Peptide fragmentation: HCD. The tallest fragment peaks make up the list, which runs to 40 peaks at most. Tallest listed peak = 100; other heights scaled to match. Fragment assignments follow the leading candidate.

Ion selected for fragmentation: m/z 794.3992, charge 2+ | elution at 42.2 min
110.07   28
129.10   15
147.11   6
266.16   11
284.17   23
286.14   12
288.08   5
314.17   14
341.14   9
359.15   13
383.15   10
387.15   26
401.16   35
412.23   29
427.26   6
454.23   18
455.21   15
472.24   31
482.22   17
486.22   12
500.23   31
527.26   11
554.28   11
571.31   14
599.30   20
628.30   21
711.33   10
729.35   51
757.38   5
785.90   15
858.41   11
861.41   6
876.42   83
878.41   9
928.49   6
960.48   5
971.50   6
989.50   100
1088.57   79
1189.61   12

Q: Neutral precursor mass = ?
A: 1586.784 Da [(m/z − 1.00728) × 2].

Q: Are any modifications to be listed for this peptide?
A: No modification to report.

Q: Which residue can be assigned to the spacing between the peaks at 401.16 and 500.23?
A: Between the peaks lies a gap of 99.07, matching valine (V), for which the residue mass is 99.07.

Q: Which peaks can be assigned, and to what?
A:
H immonium	110.07
y1-H2O	129.10
y1	147.11
y2-H2O	266.16
y2	284.17
b3	286.14
internal GDD	288.08
internal DVV	314.17
b4-H2O	383.15
internal GDDV	387.15
b4	401.16
y4	412.23
internal DVVL	427.26
a5	472.24
b5-H2O	482.22
b5	500.23
y5	527.26
a6	571.31
b6	599.30
y6	628.30
y7-H2O	711.33
y7	729.35
y8-H2O	858.41
y8	876.42
y9-H2O	971.50
y9	989.50
y10	1088.57

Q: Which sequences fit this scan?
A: LGDDVVLFTTDGAHK (high)